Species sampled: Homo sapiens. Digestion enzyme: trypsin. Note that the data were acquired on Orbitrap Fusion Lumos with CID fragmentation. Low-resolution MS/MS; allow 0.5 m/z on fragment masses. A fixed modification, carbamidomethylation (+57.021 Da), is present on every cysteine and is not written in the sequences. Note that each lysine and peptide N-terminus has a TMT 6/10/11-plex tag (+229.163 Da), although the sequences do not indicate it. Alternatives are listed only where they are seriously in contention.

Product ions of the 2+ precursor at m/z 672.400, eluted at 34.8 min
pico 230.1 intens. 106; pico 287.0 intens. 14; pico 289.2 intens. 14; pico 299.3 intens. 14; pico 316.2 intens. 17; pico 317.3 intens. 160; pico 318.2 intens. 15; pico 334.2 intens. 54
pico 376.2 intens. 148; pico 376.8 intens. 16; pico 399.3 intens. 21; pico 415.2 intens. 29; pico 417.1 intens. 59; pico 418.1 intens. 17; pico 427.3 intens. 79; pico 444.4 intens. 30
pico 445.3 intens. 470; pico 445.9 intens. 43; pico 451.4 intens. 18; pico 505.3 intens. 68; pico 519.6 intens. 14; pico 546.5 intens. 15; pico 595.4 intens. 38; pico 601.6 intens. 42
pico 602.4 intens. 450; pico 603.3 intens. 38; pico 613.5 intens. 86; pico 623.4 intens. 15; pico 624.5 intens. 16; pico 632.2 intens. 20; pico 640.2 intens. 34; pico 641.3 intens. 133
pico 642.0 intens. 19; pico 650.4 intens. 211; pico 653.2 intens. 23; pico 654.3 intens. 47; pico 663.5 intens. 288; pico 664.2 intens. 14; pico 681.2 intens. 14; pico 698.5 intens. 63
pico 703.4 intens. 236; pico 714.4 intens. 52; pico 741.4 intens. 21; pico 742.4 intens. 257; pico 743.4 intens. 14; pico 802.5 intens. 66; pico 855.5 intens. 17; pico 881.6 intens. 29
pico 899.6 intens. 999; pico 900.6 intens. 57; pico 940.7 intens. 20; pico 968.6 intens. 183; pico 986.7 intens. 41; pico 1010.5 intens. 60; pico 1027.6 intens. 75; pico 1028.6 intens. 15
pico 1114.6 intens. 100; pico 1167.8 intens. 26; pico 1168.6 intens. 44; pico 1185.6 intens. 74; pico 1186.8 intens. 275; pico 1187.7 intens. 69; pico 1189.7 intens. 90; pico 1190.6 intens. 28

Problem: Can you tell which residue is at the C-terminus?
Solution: The residue is lysine (K).

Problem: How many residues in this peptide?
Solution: 8 residues in total.

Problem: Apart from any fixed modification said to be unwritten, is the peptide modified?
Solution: Nope.

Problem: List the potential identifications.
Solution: {"SQPVTPEK": "99%"}

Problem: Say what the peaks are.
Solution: 317.3 b1, 376.2 y1, 417.1 a2, 427.3 b2-H2O, 445.3 b2, 505.3 y2, 602.4 y3, 603.3 y3 13C, 613.5 a4, 641.3 b4, 663.5 p-H2O^2, 703.4 y4, 714.4 a5, 742.4 b5, 743.4 b5 13C, 802.5 y5, 881.6 y6-H2O, 899.6 y6, 900.6 y6 13C, 968.6 b7, 1010.5 y7-NH3, 1027.6 y7, 1028.6 y7 13C

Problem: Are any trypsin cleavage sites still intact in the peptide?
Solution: It has none.

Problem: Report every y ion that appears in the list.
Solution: y1, y2, y3, y4, y5, y6 and y7.